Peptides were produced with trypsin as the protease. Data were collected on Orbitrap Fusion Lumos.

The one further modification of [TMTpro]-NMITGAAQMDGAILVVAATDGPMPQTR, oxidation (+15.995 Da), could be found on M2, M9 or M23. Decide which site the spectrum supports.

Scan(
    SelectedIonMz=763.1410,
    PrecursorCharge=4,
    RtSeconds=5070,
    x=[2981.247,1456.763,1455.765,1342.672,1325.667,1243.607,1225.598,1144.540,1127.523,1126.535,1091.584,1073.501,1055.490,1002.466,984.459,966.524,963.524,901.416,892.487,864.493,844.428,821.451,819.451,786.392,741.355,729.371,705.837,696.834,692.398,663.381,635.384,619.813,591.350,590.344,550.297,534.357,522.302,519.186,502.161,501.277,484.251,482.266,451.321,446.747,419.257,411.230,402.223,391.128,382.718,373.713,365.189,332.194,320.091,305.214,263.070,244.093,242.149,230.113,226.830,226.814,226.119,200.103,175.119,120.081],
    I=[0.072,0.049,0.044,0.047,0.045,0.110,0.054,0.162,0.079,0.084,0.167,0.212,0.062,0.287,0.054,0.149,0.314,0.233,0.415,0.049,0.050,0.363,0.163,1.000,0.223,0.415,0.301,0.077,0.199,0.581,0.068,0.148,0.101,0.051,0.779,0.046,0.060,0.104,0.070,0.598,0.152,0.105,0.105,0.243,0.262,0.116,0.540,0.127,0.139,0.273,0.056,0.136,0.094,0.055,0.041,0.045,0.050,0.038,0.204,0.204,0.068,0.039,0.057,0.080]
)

Modification site M9, peptide [TMTpro]-NMITGAAQM[Oxidation]DGAILVVAATDGPMPQTR. The site that agrees with b2+ at 550.297, b3+ at 663.381 and b6+ at 892.487 is M9 and not M2. M9 fits y6+ at 729.371, y7+ at 786.392 and y9+ at 1002.466; the alternative, M23, fails to.

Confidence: 0.99
Peak annotations: y7+ (786.392), b2+ (550.297), y4+ (501.277), b3+ (663.381), y6+ (729.371), b6+ (892.487), b5+ (821.451), b7+ (963.524), y9+ (1002.466), b1+ (419.257), y8+ (901.416), y10+ (1073.501), b8+ (1091.584), y11+ (1144.540), y4-NH3+ (484.251), QM[Oxidation]D internal (391.128), y12+ (1243.607), M[Oxidation]DG internal (320.091), y11-H2O+ (1126.535), y11-NH3+ (1127.523), a3+ (635.384), PQ internal (226.119), y10-H2O+ (1055.490), a2+ (522.302), y1+ (175.119), y6++ (365.189), tag ion (305.214), y12-H2O+ (1225.598), y9-H2O+ (984.459), GAI internal (242.149), a6+ (864.493), y14+ M+1 (1456.763), y13+ (1342.672), DGA internal (244.093), y14+ (1455.765), M[Oxidation]D internal (263.070), AQ internal (200.103), QT internal (230.113)